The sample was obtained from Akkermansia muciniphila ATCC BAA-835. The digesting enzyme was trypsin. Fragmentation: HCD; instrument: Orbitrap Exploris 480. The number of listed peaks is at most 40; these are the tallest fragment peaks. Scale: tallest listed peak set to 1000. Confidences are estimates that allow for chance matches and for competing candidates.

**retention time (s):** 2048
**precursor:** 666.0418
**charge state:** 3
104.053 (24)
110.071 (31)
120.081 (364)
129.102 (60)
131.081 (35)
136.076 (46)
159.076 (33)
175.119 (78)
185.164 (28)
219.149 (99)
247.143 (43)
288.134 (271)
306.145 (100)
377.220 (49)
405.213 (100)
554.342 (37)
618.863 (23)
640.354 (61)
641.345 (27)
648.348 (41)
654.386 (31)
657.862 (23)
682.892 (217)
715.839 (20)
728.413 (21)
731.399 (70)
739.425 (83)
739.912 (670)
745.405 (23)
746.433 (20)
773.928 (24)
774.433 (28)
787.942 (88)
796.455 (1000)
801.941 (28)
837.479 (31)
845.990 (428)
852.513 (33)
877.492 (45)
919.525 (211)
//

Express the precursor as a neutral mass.
Mass (neutral) 1995.104 Da, computed as (m/z − 1.00728) × 3.

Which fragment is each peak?
y1 +R 175.119
y5 640.354
y6 +V 739.425
y7 +I 852.513
y9(2+) +RV 554.342
y10(2+) +E 618.863
y11(2+) +A 654.386
y12(2+) +G 682.892
y13(2+) +N 739.912
y14(2+) +I 796.455
y15(2+) +V 845.990
y16(2+) +F 919.525
b2 +GT 159.076
b3 +F 306.145
b4 +V 405.213
y13-NH3(2+) 731.399
y14-NH3(2+) 787.942
y15-NH3(2+) 837.479
b3-H2O 288.134
a2 131.081
a4 377.220
internal-FV-CO 219.149
internal-FV 247.143
immonium H 110.071
immonium F 120.081

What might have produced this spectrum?
GTFVINGAERVIVSQLHR
Confidence in the match: almost certain